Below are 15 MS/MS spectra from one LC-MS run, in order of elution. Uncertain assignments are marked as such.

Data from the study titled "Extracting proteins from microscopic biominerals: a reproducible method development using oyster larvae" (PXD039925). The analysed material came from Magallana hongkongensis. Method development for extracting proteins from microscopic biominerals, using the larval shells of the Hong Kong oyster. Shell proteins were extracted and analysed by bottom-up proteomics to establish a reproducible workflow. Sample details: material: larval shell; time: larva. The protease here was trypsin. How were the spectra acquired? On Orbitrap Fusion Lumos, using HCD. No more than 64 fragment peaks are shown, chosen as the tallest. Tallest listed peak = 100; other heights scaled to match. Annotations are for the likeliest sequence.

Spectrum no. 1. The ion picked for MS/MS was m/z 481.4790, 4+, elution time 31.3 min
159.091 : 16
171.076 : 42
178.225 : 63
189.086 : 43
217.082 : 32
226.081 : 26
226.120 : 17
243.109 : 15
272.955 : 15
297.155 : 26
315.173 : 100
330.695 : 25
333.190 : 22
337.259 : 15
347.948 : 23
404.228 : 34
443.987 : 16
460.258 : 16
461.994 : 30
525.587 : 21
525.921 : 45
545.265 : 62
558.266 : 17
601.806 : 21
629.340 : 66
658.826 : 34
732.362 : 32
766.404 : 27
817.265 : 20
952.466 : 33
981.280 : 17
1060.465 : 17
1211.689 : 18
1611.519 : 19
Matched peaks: 333.190 y2, 404.228 y3, 629.340 y5, 315.173 y5^2, 766.404 y6, 952.466 y8, 545.265 y9^2, 601.806 y10^2, 658.826 y11^2, 732.362 y12^2, 217.082 b2, 189.086 a2, 226.120 PQ internal, 243.109 NQ internal, 297.155 PQA internal, 159.091 imm. W
Plausible peptides:
#1 TDNQFNLHADHPQAWK selected as M+1 | 0.99

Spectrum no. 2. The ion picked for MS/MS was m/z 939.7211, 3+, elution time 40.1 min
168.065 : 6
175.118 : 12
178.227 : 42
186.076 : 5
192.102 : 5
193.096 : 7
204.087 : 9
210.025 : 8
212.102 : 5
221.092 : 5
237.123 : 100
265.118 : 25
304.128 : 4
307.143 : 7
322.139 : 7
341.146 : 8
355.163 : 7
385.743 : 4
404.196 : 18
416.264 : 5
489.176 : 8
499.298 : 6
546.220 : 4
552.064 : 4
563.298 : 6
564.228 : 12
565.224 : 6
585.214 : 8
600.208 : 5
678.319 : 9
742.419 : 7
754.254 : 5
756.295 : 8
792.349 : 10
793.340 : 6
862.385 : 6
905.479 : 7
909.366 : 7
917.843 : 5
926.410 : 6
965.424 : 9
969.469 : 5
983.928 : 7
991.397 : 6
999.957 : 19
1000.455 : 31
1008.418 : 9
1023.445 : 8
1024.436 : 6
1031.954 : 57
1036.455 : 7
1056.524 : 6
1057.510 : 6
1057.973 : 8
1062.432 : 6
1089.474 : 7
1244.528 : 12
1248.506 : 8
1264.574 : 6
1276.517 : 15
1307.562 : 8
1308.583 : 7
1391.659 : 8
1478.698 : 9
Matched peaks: 175.118 y1, 416.264 y3, 563.298 y4, 678.319 y5, 969.469 y7, 1056.524 y8, 1391.659 y11, 1478.698 y12, 926.410 y15^2, 1031.954 y17^2, 1089.474 y18^2, 1276.517 y22^2, 265.118 b2, 322.139 b3, 754.254 b7, 499.298 y4-CH4SO, 742.419 y6-CH4SO, 905.479 y7-CH4SO, 999.957 y17-CH4SO^2, 1023.445 y17-NH3^2, 1244.528 y22-CH4SO^2, 304.128 b3-H2O, 1248.506 b22-H2O^2, 237.123 a2, 193.096 YG-CO internal, 212.102 PN internal, 221.092 YG internal, 341.146 PNE internal, 585.214 PNEED internal, 1000.455 y17-CH4SO^2 isotope
Plausible peptides:
#1 TYGSDDDPNEEDSSTFSYKDM[Oxidation]IQR selected as M+1 | 0.99

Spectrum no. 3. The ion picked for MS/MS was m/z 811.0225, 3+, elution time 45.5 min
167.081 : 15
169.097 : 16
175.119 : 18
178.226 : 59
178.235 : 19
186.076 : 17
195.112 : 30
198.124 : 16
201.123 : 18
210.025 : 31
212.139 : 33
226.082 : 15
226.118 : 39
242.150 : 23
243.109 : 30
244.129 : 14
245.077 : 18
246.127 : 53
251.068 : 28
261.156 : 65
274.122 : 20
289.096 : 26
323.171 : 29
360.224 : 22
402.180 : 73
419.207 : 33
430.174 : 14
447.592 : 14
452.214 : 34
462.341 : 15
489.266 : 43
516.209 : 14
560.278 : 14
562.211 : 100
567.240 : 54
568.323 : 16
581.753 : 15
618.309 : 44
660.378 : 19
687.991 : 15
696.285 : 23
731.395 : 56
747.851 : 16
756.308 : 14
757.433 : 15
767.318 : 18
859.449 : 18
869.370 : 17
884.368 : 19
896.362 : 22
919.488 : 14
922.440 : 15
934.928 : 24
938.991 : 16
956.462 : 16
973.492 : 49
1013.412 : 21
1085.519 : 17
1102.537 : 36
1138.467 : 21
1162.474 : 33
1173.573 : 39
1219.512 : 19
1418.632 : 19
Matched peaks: 261.156 y2, 360.224 y3, 489.266 y4, 618.309 y5, 731.395 y6, 859.449 y7, 973.492 y8, 1102.537 y9, 1173.573 y10, 934.928 y16^2, 274.122 b2, 402.180 b3, 562.211 b4, 884.368 b7, 1013.412 b8, 244.129 y2-NH3, 956.462 y8-NH3, 1085.519 y9-NH3, 246.127 a2, 195.112 PP internal, 198.124 PQ-CO internal, 226.118 PQ internal, 242.150 LQ internal, 243.109 NQ internal, 245.077 ED internal, 289.096 QC[Carbamidomethyl] internal, 323.171 PPQ internal, 452.214 PPQE internal, 567.240 PPQED internal, 696.285 PPQEDE internal
Plausible peptides:
#1 C[Carbamidomethyl]LQC[Carbamidomethyl]PPQEDEAENQLEEVNK selected as M+1 | 0.99

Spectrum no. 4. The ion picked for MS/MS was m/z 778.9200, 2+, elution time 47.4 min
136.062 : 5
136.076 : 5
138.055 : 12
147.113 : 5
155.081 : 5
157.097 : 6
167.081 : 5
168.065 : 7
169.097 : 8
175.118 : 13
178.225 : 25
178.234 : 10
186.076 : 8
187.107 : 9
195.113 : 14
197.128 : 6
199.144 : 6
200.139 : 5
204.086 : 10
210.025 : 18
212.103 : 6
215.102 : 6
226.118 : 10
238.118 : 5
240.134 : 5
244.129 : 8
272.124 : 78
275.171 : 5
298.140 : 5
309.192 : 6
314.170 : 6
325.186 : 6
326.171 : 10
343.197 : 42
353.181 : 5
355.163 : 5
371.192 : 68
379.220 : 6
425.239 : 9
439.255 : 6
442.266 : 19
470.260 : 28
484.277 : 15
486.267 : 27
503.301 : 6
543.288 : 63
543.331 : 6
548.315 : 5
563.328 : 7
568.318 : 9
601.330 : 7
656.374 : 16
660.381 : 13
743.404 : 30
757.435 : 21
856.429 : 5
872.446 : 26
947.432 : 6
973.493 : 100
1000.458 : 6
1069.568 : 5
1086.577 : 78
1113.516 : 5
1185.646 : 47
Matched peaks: 147.113 y1, 275.171 y2, 486.267 y5, 543.288 y6, 656.374 y7, 743.404 y8, 872.446 y9, 973.493 y10, 1086.577 y11, 1185.646 y12, 157.097 b2, 272.124 b3, 371.192 b4, 470.260 b5, 353.181 b4-H2O, 244.129 a3, 343.197 a4, 442.266 a5, 155.081 GP internal, 187.107 DV-CO internal, 199.144 VV internal, 212.103 GPG internal, 215.102 DV internal, 314.170 DVV internal, 325.186 IGPG internal
Plausible peptides:
#1 VGDVVITESIGPGGQK selected as M+1 | 0.99

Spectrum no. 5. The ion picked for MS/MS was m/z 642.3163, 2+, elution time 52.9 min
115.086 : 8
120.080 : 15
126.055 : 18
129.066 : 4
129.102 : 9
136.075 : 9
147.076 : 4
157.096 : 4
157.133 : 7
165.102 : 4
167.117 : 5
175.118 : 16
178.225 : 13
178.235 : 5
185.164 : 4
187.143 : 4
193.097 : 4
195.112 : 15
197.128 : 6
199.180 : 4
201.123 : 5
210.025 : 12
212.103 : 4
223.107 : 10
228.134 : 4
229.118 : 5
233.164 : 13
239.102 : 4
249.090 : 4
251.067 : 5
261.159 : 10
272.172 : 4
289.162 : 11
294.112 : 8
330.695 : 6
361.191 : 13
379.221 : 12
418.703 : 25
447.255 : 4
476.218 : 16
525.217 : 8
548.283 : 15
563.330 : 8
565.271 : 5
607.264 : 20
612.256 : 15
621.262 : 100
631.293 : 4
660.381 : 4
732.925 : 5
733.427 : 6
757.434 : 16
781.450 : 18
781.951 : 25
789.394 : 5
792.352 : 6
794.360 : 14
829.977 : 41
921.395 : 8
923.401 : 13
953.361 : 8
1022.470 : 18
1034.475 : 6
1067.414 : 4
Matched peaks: 175.118 y1, 272.172 y2, 631.293 y5, 794.360 y6, 923.401 y7, 1022.470 y8, 261.159 b2, 233.164 a2, 120.080 imm. F, 136.075 imm. Y
Plausible peptides:
#1 FLVEYNMNPR selected as M+1 | 0.90

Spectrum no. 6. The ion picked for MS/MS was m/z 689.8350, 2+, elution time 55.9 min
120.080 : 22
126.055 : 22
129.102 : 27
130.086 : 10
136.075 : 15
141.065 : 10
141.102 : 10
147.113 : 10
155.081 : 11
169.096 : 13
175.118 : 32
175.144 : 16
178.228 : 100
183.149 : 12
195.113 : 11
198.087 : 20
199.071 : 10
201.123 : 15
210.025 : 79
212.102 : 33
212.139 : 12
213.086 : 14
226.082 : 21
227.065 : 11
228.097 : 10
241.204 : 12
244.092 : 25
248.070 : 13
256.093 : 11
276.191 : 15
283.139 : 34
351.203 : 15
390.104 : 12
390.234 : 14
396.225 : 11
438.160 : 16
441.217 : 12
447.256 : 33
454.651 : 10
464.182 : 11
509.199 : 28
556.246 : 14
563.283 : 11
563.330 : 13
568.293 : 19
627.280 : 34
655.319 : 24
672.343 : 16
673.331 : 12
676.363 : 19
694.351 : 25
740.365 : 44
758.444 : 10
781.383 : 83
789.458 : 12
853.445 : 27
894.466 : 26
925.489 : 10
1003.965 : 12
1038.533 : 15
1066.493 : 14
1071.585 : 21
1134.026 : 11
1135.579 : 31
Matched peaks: 147.113 y1, 441.217 y3, 556.246 y4, 627.280 y5, 740.365 y6, 853.445 y7, 1038.533 y9, 1135.579 y10, 568.293 y10^2, 244.092 b2, 129.102 y1-H2O, 130.086 y1-NH3, 563.283 y5-CH4SO, 676.363 y6-CH4SO, 1071.585 y10-CH4SO, 226.082 b2-H2O, 227.065 b2-NH3, 438.160 b4-NH3, 509.199 b5-NH3, 283.139 PNA internal, 396.225 PNAI internal, 120.080 imm. F
Plausible peptides:
#1 QDPNAILAN[Deamidated]M[Oxidation]FK | 0.99

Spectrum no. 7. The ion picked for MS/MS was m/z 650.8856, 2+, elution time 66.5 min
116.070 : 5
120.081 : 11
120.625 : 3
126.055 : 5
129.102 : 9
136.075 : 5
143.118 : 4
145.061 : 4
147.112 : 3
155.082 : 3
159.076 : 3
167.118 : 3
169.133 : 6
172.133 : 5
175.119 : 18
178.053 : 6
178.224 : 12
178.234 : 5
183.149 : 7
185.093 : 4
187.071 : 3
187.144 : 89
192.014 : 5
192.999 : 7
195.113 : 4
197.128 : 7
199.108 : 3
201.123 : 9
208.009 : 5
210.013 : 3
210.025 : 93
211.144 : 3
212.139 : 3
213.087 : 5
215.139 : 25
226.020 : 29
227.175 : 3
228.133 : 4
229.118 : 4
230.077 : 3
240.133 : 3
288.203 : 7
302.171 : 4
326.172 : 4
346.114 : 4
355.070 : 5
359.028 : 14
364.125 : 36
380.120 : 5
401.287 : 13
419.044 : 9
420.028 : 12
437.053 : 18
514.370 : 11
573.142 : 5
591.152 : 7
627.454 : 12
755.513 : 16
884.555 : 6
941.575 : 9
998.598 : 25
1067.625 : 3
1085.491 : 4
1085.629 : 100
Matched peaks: 175.119 y1, 288.203 y2, 401.287 y3, 755.513 y6, 998.598 y8, 201.123 b2, 302.171 b3
Plausible peptides:
#1 LSTQDILQLLR selected as M+1 | 0.75
#2 something unlisted | 0.25

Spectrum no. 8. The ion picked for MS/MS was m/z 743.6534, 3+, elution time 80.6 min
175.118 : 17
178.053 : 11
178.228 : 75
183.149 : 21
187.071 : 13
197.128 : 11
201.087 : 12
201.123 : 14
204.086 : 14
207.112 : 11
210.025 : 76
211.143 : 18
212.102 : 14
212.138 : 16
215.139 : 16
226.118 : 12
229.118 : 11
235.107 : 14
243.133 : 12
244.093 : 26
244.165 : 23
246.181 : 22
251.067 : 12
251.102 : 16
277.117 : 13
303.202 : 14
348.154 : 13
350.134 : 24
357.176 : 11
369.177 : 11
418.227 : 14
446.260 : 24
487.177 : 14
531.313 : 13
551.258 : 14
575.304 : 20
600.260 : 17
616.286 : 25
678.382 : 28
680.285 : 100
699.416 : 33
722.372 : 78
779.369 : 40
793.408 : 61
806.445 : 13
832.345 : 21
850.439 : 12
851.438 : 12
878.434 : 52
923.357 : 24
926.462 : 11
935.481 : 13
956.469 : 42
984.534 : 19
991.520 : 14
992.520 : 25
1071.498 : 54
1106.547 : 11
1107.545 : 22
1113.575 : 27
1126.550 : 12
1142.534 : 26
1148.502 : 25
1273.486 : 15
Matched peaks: 246.181 y2, 446.260 y4, 575.304 y5, 722.372 y6, 793.408 y7, 956.469 y8, 1071.498 y9, 1142.534 y10, 229.118 b2, 357.176 b3, 600.260 b5, 923.357 b7, 201.123 a2, 348.154 AFE internal, 350.134 YAD internal, 487.177 DQQD internal
Plausible peptides:
#1 IDQQDYC[Carbamidomethyl]YADYAFEAEVK selected as M+1 | 0.99

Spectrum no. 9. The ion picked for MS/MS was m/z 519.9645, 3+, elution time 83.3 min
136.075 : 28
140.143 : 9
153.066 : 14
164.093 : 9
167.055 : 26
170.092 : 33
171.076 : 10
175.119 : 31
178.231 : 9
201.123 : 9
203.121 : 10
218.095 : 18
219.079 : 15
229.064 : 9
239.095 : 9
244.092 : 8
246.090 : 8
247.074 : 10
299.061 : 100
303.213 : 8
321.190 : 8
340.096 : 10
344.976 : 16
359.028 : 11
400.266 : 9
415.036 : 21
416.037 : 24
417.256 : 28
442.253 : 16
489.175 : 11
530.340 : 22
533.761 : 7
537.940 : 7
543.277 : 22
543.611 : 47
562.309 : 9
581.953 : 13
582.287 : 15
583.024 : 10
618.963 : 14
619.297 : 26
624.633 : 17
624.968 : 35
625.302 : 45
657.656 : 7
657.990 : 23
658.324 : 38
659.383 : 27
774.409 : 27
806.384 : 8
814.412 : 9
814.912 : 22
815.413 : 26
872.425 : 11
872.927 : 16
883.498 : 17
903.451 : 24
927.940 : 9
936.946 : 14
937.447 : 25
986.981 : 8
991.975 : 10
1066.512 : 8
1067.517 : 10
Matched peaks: 175.119 y1, 303.213 y2, 400.266 y3, 883.498 y8, 442.253 y8^2
Plausible peptides:
#1 LGVLSGFPASLDPKR selected as M+1 | 0.50
#2 something unlisted | 0.50

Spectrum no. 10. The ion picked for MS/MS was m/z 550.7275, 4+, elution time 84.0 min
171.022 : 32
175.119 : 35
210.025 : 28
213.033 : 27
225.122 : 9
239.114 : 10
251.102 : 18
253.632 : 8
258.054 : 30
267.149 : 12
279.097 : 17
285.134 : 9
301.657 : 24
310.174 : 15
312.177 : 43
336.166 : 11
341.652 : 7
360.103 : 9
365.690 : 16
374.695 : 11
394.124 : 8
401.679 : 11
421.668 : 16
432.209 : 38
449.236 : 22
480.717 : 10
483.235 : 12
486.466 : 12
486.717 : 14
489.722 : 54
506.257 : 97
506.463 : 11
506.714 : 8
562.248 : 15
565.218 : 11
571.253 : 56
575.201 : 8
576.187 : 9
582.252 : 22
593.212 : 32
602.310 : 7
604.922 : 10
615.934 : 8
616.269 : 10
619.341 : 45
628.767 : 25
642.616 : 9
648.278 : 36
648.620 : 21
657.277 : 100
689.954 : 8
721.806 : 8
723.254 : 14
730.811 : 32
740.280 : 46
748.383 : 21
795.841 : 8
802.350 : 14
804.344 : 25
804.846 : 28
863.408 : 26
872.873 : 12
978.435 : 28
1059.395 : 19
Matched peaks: 175.119 y1, 312.177 y2, 449.236 y3, 225.122 y3^2, 506.257 y4, 253.632 y4^2, 619.341 y5, 310.174 y5^2, 748.383 y6, 374.695 y6^2, 863.408 y7, 432.209 y7^2, 978.435 y8, 489.722 y8^2, 571.253 y9^2, 628.767 y10^2, 657.277 y11^2, 730.811 y12^2, 804.344 y13^2, 872.873 y14^2, 582.252 y14^3, 615.934 y15^3, 486.466 y16^4, 258.054 b2, 593.212 b5, 740.280 b6, 1059.395 b9, 602.310 y5-NH3, 301.657 y5-NH3^2, 365.690 y6-H2O^2, 480.717 y8-H2O^2, 562.248 y9-H2O^2, 721.806 y12-H2O^2, 575.201 b5-H2O, 576.187 b5-NH3, 723.254 b6-NH3, 565.218 a5, 239.114 TH internal, 251.102 DY-CO internal, 279.097 DY internal, 285.134 HF internal, 336.166 PTH internal, 360.103 DDE internal, 394.124 DYD internal, 483.235 PTHF internal, 486.717 y16^4 isotope, 616.269 y15^3 isotope, 804.846 y13^2 isotope
Plausible peptides:
#1 C[Carbamidomethyl]N[Ammonia-loss]PTHFFGDYDDELGHHR | 0.75
#2 something unlisted | 0.25

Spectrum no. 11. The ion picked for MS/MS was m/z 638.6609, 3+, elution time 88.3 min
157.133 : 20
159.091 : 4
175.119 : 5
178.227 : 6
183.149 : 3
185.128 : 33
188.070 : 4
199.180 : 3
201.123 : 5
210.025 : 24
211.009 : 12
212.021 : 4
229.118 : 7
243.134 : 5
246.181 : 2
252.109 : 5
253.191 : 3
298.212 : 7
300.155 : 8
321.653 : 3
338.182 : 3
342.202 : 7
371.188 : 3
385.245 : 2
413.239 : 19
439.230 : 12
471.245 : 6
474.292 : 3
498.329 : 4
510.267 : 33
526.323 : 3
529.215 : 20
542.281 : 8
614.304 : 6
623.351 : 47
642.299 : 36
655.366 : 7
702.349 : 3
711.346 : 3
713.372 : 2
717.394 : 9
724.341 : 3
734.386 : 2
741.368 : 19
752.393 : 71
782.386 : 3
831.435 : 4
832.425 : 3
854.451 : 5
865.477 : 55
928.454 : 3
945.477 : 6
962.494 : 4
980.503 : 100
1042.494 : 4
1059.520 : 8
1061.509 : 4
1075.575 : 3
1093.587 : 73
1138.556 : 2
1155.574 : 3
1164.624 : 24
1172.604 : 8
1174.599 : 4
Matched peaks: 246.181 y2, 474.292 y4, 717.394 y6, 831.435 y7, 945.477 y8, 1059.520 y9, 1172.604 y10, 252.109 b2, 529.215 b4, 642.299 b5, 321.653 b5^2, 741.368 b6, 371.188 b6^2, 854.451 b7, 928.454 y8-NH3, 1042.494 y9-NH3, 1155.574 y10-NH3, 724.341 b6-NH3, 614.304 a5, 713.372 a6, 159.091 imm. W
Plausible peptides:
#1 HNYNIVLNNNGWDIVK selected as M+1 | 0.99

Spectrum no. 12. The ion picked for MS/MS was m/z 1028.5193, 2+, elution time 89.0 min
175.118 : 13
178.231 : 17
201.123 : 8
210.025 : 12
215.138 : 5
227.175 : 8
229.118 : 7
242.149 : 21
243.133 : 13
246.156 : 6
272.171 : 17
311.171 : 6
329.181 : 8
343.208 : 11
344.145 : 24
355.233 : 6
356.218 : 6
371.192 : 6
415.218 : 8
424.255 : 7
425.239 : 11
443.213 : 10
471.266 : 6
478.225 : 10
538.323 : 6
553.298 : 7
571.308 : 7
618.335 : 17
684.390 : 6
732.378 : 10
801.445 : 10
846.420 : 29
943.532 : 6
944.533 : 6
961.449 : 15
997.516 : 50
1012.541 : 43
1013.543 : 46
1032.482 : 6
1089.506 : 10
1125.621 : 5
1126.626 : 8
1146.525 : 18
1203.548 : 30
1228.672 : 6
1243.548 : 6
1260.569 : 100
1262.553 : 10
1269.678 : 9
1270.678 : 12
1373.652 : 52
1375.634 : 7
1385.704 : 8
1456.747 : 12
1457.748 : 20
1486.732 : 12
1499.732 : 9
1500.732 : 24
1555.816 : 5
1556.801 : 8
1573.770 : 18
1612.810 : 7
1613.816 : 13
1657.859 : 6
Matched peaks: 175.118 y1, 478.225 y4, 801.445 y7, 1012.541 y9, 1125.621 y10, 1269.678 y12, 1499.732 y14, 1612.810 y15, 229.118 b2, 344.145 b3, 443.213 b4, 201.123 a2, 415.218 a4, 1013.543 y9 isotope, 1126.626 y10 isotope, 1270.678 y12 isotope, 1500.732 y14 isotope, 1613.816 y15 isotope
Plausible peptides:
#1 VEDVIDDGSLPNPLLSTDR selected as M+1 | 0.99

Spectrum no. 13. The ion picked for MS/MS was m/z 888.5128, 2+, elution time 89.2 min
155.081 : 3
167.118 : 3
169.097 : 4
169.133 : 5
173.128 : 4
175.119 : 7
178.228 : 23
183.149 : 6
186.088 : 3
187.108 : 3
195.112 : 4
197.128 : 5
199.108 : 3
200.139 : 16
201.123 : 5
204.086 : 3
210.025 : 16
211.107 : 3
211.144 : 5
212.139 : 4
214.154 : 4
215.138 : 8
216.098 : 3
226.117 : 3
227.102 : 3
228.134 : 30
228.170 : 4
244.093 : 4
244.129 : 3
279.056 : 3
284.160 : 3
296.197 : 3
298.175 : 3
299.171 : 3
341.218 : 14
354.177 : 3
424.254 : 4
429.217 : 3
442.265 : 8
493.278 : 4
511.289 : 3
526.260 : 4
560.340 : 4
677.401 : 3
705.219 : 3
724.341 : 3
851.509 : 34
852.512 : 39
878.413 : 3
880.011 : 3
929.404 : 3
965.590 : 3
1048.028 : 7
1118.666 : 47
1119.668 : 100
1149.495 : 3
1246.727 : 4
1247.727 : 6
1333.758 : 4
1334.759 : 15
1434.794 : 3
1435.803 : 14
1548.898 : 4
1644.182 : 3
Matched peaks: 175.119 y1, 851.509 y8, 1118.666 y11, 1246.727 y12, 1333.758 y13, 1434.794 y14, 228.134 b2, 341.218 b3, 442.265 b4, 211.107 b2-NH3, 424.254 b4-H2O, 511.289 b5-H2O, 200.139 a2, 493.278 PGPLQ internal, 852.512 y8 isotope, 1119.668 y11 isotope, 1247.727 y12 isotope, 1334.759 y13 isotope, 1435.803 y14 isotope
Plausible peptides:
#1 NILTSQPGLPGPLQLAR selected as M+1 | 0.90

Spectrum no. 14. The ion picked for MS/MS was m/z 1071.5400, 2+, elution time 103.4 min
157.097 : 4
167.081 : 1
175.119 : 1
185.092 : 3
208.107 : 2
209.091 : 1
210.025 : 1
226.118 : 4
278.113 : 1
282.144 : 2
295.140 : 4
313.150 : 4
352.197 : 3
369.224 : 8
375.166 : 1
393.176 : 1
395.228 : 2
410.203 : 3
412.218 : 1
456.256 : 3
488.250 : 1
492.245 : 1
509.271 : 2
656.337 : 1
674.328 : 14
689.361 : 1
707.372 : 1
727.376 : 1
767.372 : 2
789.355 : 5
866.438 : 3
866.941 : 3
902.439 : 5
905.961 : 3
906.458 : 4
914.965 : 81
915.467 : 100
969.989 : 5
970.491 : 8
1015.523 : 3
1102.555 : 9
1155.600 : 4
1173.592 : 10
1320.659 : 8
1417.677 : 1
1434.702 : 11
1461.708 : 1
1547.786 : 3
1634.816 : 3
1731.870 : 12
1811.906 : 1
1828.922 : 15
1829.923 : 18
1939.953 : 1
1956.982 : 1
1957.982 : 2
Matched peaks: 175.119 y1, 369.224 y3, 456.256 y4, 674.328 y6, 789.355 y7, 902.439 y8, 1015.523 y9, 1102.555 y10, 1173.592 y11, 1320.659 y12, 1434.702 y13, 1547.786 y14, 1634.816 y15, 1731.870 y16, 866.438 y16^2, 1828.922 y17, 914.965 y17^2, 1956.982 y18, 185.092 b2, 313.150 b3, 410.203 b4, 707.372 b7, 352.197 y3-NH3, 1417.677 y13-NH3, 1811.906 y17-NH3, 905.961 y17-H2O^2, 906.458 y17-NH3^2, 1939.953 y18-NH3, 969.989 y18-H2O^2, 167.081 b2-H2O, 295.140 b3-H2O, 393.176 b4-NH3, 689.361 b7-H2O, 157.097 a2, 226.118 PQ internal, 282.144 PPS internal, 395.228 PPSL internal, 412.218 PSLN internal, 509.271 PPSLN internal, 656.337 PPSLNF internal, 866.941 y16^2 isotope, 915.467 y17^2 isotope, 970.491 y18-H2O^2 isotope, 1829.923 y17 isotope, 1957.982 y18 isotope
Plausible peptides:
#1 SPQPPSLNFASLLDSMSPPR selected as M+1 | 0.99

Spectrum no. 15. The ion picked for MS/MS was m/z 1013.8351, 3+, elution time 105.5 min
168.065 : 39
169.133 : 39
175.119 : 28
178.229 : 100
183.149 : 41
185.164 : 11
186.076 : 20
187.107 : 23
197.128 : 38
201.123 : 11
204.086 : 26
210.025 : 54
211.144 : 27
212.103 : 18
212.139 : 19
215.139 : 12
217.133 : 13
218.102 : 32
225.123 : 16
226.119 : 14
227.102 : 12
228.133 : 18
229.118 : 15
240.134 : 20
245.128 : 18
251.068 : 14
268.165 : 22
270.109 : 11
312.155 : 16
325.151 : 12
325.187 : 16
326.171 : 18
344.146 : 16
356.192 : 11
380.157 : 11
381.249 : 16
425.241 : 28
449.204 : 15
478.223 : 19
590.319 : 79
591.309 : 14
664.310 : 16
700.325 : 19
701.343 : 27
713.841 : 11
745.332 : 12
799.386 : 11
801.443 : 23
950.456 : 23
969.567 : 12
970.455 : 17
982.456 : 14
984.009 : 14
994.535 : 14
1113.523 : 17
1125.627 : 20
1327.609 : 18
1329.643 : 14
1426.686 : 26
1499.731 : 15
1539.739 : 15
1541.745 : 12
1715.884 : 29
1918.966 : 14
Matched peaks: 175.119 y1, 478.223 y4, 591.309 y5, 801.443 y7, 1125.627 y10, 1499.731 y14, 1327.609 b12, 664.310 b12^2, 1426.686 b13, 713.841 b13^2, 994.535 y9-H2O, 187.107 a2
Plausible peptides:
#1 DVAENVAERVEDVIDDGSLPNPLLSTDR selected as M+1 | 0.90